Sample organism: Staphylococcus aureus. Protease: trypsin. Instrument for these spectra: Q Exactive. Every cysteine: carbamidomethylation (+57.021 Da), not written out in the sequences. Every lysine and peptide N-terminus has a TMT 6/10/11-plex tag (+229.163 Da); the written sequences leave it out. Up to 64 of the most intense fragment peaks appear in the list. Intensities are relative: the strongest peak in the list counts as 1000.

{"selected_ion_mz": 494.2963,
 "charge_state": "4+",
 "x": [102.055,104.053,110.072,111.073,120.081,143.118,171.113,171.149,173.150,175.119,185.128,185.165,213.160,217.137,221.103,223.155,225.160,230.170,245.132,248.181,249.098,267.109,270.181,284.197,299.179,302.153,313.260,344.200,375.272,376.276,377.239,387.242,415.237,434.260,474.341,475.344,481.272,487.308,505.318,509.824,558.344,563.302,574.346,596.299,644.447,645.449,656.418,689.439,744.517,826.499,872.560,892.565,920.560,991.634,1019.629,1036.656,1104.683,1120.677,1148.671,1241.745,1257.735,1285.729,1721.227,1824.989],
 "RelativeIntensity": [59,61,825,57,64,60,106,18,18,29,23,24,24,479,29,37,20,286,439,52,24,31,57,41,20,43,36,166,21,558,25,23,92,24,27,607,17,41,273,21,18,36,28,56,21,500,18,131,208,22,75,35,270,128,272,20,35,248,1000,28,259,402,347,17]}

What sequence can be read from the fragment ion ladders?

Given a precursor m/z of 494.2963 and a charge of 4+, the neutral mass equals 1973.156 Da.

The y ions, taken from the C-terminus, build up from water plus a proton (19.018):
y1 376.276: +357.258 = K(+229.16)
y2 505.318: +129.042 = E
y4 689.439: +184.121 = maybe A + L/I; order not shown
y5 826.499: +137.060 = H
Remaining mass between the last y ion and MH+: 1147.66 = an unassigned stretch

The b series is read from the N-terminus and starts from a proton (1.007):
b1 377.239: +376.232 = F with the terminal +229.16
b2 434.260: +57.021 = G
b3 563.302: +129.042 = E
b4 920.560: +357.258 = K(+229.16)
b5 1019.629: +99.069 = V
b6 1148.671: +129.042 = E
b7 1285.729: +137.058 = H

These steps get as far as FGEKVEH[gap 184.121]EK, leaving the gaps open.

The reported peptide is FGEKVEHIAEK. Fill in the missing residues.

184.121: IA, 184.121 by calculation
Its calculated mass is 1973.155 Da, and the precursor gives 1973.156.

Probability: 99%
Annotation:
376.276  y1
505.318  y2
689.439  y4
826.499  y5
377.239  b1
434.260  b2
563.302  b3
920.560  b4
1019.629  b5
1148.671  b6
1285.729  b7
487.308  y2-18
558.344  y3-18
892.565  a4
991.634  a5
1120.677  a6
1257.735  a7
185.128  internal IA
249.098  internal EH-18
267.109  internal EH
102.055  imm. E
110.072  imm. H
120.081  imm. F
230.170  cleaved tag
111.073  imm. H M+1